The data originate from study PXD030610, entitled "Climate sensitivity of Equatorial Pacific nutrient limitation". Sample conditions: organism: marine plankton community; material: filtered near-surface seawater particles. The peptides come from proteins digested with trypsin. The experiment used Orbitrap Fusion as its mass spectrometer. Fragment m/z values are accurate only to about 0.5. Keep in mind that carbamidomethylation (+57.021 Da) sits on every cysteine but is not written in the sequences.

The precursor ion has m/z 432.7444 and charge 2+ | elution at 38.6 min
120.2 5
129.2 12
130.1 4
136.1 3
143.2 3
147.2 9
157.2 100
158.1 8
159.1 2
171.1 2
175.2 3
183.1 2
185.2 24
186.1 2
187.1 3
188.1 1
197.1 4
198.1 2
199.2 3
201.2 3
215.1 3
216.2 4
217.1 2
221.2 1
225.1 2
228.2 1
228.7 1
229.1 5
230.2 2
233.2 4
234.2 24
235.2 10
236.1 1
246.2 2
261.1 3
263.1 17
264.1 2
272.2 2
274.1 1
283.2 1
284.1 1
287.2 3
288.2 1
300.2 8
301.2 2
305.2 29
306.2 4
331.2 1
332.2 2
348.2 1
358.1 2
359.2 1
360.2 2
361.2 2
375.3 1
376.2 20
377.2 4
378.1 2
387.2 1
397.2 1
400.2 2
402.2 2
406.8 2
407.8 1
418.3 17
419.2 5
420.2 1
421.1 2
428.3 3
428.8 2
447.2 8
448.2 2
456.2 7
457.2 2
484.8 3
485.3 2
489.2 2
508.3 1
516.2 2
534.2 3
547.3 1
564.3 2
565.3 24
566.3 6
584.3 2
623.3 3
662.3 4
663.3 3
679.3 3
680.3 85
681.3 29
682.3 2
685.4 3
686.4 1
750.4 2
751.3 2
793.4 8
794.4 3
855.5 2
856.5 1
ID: ALDFIASK, probability 98%
Modifications: none | Calculated mass: 863.4753 Da | Mass error: -1.2 ppm | Matched intensity: 64% | Backbone bonds with an ion: 7 of 7 | Measured neutral mass: 863.474 Da | Order not shown by the fragments: none
Peak annotations: 147.2 = y1 | 234.2 = y2 | 305.2 = y3 | 418.3 = y4 | 565.3 = y5 | 680.3 = y6 | 793.4 = y7 | 185.2 = b2 | 300.2 = b3 | 447.2 = b4 | 129.2 = y1-H2O | 216.2 = y2-H2O | 287.2 = y3-H2O | 662.3 = y6-H2O | 157.2 = a2 | 272.2 = a3 | 120.2 = immonium F | 448.2 = b4+i | 566.3 = y5+i | 681.3 = y6+i | 794.4 = y7+i